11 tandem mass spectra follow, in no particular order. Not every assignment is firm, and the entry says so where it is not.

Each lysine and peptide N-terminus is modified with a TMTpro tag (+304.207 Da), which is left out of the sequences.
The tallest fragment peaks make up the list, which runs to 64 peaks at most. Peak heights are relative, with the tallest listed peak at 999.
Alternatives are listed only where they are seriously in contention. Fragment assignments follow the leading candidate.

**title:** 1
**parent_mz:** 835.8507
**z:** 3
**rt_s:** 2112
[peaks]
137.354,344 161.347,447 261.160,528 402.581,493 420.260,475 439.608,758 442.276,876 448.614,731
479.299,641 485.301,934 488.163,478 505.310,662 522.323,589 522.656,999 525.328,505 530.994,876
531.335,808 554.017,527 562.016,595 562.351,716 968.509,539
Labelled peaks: -
Putative peptide: no peptide assigned

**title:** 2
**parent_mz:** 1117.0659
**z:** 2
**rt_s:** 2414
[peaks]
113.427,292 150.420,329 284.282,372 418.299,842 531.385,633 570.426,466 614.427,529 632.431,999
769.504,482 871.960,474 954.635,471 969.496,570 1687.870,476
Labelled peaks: b1 418.299, b2 531.385, b3-H2O 614.427, b3 632.431, b4 769.504
Putative peptide: IITHPNFNGNTLDNDIM
Chance of being right: 0.80

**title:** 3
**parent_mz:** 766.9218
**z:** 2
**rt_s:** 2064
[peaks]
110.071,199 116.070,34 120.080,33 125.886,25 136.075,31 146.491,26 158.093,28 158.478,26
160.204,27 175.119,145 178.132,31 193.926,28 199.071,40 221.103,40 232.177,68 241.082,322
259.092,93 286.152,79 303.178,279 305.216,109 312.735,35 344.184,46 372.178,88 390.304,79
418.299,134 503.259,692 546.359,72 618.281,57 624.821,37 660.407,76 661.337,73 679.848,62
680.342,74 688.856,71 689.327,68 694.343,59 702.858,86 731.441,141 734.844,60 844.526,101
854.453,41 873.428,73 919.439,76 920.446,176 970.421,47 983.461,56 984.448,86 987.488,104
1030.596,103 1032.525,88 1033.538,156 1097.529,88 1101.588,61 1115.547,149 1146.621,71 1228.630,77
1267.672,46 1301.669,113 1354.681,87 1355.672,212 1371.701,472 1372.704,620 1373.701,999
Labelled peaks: y1-NH3 158.093, y1 175.119, y2-NH3 286.152, y2 303.178, tag ion 305.216, a1 390.304, b1 418.299, y4 503.259, b2 546.359, y5 618.281, b3 660.407, y6 689.327, b4 731.441, b5 844.526, y8 873.428, y9 987.488, b7 1030.596, y10-H2O 1097.529, y10 1115.547
Putative peptide: LQNAIADAEQR
Chance of being right: 0.99

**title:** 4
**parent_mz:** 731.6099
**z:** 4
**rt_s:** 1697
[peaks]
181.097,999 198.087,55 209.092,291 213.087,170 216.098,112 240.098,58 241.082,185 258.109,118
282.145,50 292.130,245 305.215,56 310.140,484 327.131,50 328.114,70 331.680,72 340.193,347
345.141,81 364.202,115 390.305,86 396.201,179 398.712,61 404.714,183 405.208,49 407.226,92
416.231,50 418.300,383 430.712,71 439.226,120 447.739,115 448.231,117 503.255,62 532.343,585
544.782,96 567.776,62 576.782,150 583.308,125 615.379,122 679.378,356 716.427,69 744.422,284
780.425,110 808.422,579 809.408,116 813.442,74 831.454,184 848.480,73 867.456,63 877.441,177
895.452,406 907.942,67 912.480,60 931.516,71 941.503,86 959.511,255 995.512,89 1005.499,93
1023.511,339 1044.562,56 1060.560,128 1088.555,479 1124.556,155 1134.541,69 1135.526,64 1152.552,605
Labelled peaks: -
Putative peptide: unassigned

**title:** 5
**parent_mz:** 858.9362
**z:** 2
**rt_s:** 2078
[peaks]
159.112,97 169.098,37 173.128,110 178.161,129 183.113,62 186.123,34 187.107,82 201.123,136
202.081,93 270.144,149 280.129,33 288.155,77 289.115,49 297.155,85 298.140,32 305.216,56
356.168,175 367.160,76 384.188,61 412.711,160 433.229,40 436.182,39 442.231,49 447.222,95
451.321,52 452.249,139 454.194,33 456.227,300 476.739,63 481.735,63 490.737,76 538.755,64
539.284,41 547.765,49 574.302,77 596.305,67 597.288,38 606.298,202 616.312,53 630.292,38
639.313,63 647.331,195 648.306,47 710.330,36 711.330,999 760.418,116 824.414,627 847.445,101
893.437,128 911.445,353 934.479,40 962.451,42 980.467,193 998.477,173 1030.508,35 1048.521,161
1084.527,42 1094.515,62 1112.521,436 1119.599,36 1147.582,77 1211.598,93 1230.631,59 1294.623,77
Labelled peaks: VS-CO internal 159.112, VS-H2O internal 169.098, VS internal 187.107, y2-H2O 201.123, SN internal 202.081, y3-H2O 288.155, SSN internal 289.115, tag ion 305.216, b1 452.249, b2 539.284, b3 596.305, b4-CH4SO 647.331, b4 711.330, b5-CH4SO 760.418, b5 824.414, b6-CH4SO 847.445, b6-H2O 893.437, b6 911.445, b7-CH4SO 934.479, b7-H2O 980.467, b7 998.477, b8-CH4SO 1048.521, a8 1084.527, b8-H2O 1094.515, b8 1112.521, b9 1211.598, b10-H2O 1294.623
Putative peptide: M[+15.9949]SGDLSSNVTVSVT
Chance of being right: 0.99

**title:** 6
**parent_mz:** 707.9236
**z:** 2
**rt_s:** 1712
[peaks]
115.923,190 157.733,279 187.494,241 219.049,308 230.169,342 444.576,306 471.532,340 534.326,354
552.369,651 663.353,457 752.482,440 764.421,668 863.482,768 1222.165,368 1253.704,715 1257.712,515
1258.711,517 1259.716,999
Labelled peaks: b3 534.326, y2 552.369, b4 663.353, y4 752.482, b5 764.421, b6 863.482
Putative peptide: SAAETVTK
Chance of being right: 0.25
Also possible: ATGGN[+0.9840]RTK as its M+1 isotope (prob. 0.15); ATGGNRTK as its M+2 isotope (prob. 0.10)

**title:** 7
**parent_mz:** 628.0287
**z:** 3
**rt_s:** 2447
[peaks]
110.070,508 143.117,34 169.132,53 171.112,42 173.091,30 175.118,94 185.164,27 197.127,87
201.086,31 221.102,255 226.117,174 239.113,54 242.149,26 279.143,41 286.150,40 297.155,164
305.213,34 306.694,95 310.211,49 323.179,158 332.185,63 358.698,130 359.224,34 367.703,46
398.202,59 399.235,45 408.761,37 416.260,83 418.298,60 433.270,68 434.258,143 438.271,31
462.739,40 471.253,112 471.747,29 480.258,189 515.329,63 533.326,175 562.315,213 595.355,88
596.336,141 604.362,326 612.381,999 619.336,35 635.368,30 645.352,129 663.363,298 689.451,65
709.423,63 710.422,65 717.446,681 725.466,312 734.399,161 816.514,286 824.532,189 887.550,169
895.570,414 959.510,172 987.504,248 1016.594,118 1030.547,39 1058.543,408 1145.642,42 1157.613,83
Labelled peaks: VA-CO internal 143.117, PV-CO internal 169.132, VA internal 171.112, TA internal 173.091, y1 175.118, PV internal 197.127, LQ internal 242.149, y2-NH3 286.150, tag ion 305.213, y5++ 306.694, VIP internal 310.211, y3-NH3 399.235, y3 416.260, b1 434.258, PVLQ internal 438.271, y4 515.329, b2 562.315, y5-NH3 595.355, y5 612.381, a3 635.368, b3-H2O 645.352, b3 663.363, y6 725.466, b4 734.399, y7 824.532, y8 895.570, a7 959.510, b7 987.504, a8 1030.547, b8 1058.543, b9 1157.613
Putative peptide: EQTAD[-18.0106]GVAVIPVLQR
Chance of being right: 0.85

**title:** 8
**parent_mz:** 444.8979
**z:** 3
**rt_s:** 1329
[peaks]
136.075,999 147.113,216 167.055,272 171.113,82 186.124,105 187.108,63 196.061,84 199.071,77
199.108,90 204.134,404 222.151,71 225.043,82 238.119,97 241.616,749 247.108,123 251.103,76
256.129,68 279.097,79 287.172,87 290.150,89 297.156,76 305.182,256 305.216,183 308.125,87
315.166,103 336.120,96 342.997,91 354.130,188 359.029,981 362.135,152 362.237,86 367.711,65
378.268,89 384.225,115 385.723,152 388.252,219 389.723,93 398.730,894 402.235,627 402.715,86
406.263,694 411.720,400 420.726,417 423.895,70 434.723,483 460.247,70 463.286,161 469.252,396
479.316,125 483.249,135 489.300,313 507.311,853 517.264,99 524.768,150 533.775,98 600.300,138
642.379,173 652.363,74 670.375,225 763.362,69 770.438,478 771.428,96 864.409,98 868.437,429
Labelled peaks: -
Putative peptide: none found

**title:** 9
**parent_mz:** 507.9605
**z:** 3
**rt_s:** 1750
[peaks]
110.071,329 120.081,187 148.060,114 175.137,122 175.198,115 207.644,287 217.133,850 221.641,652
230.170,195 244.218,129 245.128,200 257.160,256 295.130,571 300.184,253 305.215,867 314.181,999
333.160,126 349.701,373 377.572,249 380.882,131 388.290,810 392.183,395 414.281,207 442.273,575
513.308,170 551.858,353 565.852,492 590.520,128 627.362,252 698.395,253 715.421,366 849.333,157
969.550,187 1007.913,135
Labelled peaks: immonium H 110.071, immonium F 120.081, y1 148.060, PF-CO internal 217.133, b1++ 221.641, PF internal 245.128, b2++ 257.160, y2 295.130, tag ion 305.215, b3++ 314.181, b4++ 349.701, y3 392.183, a1 414.281, b1 442.273, b2 513.308, b5++ 565.852, b3 627.362, b4 698.395
Putative peptide: HANAKPFE
Chance of being right: 0.99

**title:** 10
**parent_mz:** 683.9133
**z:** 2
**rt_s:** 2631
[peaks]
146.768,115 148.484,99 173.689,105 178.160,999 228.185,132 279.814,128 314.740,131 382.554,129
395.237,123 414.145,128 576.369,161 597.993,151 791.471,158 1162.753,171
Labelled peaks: -
Putative peptide: none found

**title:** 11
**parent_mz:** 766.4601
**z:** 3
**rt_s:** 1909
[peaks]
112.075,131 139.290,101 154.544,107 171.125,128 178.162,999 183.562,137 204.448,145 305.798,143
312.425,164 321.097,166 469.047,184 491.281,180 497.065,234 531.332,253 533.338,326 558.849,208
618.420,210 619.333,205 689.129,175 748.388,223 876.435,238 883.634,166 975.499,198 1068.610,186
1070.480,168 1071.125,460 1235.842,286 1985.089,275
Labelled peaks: b2 491.281, y6++ 618.420, b3 619.333, b4 748.388, b5 876.435, y2 883.634, b6 975.499, y6 1235.842
Putative peptide: ADQEQVSPAAIKK
Chance of being right: 0.99

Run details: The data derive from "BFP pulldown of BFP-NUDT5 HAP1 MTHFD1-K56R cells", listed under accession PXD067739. The analysed material came from Homo sapiens. The sample: strain: HAP1; material: cells; genotype: MTHFD1 K56R; extract: BFP pulldown. Digest: trypsin. Mass spectrometer Orbitrap Fusion Lumos, fragmentation HCD.